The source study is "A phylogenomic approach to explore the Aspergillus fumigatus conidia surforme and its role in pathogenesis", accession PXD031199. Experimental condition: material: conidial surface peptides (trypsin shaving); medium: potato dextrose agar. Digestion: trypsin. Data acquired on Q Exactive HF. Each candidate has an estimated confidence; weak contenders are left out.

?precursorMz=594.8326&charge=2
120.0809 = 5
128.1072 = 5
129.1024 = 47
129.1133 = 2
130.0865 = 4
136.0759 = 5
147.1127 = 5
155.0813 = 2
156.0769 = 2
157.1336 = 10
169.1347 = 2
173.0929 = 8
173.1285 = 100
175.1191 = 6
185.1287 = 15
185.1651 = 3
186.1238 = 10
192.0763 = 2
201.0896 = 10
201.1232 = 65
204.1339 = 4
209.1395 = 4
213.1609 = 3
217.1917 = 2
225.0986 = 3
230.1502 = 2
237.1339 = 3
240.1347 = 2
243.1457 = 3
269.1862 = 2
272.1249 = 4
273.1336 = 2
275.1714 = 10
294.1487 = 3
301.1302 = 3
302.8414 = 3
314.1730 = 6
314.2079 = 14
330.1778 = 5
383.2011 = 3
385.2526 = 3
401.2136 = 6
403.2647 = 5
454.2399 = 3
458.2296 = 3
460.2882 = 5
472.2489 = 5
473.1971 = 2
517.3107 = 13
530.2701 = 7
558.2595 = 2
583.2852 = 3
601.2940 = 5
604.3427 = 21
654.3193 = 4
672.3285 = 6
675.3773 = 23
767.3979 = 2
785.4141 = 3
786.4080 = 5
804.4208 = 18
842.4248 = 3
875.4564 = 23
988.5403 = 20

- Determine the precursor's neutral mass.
  With 1.00728 as the proton mass, (m/z − 1.00728) × 2 = 1187.651 Da.

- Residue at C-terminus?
  Lysine [K].

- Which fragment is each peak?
  147.1127 y1 +K, 204.1339 y2 +G, 275.1714 y3 +A, 403.2647 y4 +K, 460.2882 y5 +G, 517.3107 y6 +G, 604.3427 y7 +S, 675.3773 y8 +A, 804.4208 y9 +E, 875.4564 y10 +A, 988.5403 y11 +L, 201.1232 b2 +TV, 314.2079 b3 +L, 129.1024 y1-H2O, 130.0865 y1-NH3, 186.1238 y2-H2O, 385.2526 y4-H2O, 173.1285 a2, 157.1336 internal LA-CO, 185.1287 internal LA, 185.1651 internal VL-CO, 213.1609 internal VL, 243.1457 internal GGK, 272.1249 internal AEA, 314.1730 internal LAE, 330.1778 internal SGGK

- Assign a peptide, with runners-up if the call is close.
  TVLAEASGGKAGK
ID confidence: very high, 99%

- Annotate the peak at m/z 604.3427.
  At m/z 604.3427 the ion is y7, which denotes the last 7 residues (SGGKAGK), charge 1+.

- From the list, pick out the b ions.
  b2 and b3.

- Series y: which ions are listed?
  y1, y2, y3, y4, y5, y6, y7, y8, y9, y10 and y11.